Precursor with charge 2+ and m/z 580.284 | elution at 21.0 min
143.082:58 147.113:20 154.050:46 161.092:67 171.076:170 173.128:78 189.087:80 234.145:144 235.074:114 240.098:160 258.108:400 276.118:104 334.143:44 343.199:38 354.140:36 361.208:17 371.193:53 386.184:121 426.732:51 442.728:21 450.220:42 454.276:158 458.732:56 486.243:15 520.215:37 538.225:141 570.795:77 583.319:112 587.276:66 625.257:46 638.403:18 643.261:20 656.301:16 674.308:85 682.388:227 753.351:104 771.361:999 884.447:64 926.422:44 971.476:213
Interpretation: STSLPSHTDSK
Certainty: high
PTMs: none | Chemical formula: C47H78N14O20 | Calculated mass: 1158.5517 Da | Intensity explained: 70% | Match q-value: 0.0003 | Precursor neutral mass: 1158.553 Da | Termini: one end was not made by the enzyme
Peak assignments: 147.113 (y1), 161.092 (a2), 171.076 (b2-H2O), 189.087 (b2), 234.145 (y2), 258.108 (b3-H2O), 276.118 (b3), 354.140 (HTD internal), 371.193 (b4-H2O), 386.184 (y7++), 442.728 (y8++), 450.220 (y4), 486.243 (y9++), 538.225 (PSHTD internal), 587.276 (y5), 625.257 (PSHTDS internal), 656.301 (y6-H2O), 674.308 (y6), 753.351 (y7-H2O), 771.361 (y7), 884.447 (y8), 926.422 (b9), 971.476 (y9)

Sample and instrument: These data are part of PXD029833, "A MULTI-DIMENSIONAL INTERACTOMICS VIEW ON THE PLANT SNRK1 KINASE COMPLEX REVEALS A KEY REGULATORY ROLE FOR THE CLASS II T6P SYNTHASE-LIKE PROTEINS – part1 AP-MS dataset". Source species: Arabidopsis thaliana. The digest was prepared with trypsin.